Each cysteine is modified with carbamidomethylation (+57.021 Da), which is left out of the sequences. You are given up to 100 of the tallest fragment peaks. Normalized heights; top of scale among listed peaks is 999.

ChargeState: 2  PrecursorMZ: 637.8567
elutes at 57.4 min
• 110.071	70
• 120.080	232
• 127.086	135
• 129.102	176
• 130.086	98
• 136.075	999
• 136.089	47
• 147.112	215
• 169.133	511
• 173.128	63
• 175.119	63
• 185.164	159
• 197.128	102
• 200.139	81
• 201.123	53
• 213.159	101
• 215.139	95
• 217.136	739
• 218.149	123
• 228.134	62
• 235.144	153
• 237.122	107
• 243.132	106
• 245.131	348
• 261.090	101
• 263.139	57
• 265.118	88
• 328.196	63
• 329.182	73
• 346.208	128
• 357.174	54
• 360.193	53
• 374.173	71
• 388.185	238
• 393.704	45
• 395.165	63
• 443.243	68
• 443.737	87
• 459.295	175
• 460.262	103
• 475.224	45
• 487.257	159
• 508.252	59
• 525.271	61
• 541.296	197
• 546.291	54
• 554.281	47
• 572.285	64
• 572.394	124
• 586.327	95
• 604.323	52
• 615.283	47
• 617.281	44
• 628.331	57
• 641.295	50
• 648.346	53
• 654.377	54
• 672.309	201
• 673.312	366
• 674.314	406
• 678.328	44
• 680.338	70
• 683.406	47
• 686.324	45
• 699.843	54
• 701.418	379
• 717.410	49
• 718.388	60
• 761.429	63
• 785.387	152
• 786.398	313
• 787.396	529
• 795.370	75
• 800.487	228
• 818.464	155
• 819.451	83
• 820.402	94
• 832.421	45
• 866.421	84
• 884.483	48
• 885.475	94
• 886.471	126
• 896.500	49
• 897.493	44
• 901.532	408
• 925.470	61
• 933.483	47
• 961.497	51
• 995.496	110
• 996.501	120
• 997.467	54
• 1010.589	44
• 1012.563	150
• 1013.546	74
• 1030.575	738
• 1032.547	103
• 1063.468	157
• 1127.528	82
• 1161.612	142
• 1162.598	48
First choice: LMETVELLQAK (prob. 0.90)
Bond coverage: 9 of 10
Organism: Homo sapiens
Peptide ends: one end was not made by the enzyme
Annotation:
147.112 → y1
218.149 → y2
346.208 → y3
459.295 → y4
701.418 → y6
800.487 → y7
901.532 → y8
1030.575 → y9
1161.612 → y10
245.131 → b2
374.173 → b3
475.224 → b4
129.102 → y1-H2O
130.086 → y1-NH3
200.139 → y2-H2O
201.123 → y2-NH3
328.196 → y3-H2O
329.182 → y3-NH3
683.406 → y6-H2O
1012.563 → y9-H2O
1013.546 → y9-NH3
217.136 → a2

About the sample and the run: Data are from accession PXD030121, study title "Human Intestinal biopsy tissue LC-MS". The sample is from Homo sapiens. The sample: material: colon biopsy tissue; clinical group: severe ulcerative colitis; treatment: none (no infliximab history). The protein sample was treated with trypsin for digestion. Recorded with HCD fragmentation (instrument: Orbitrap Exploris 480).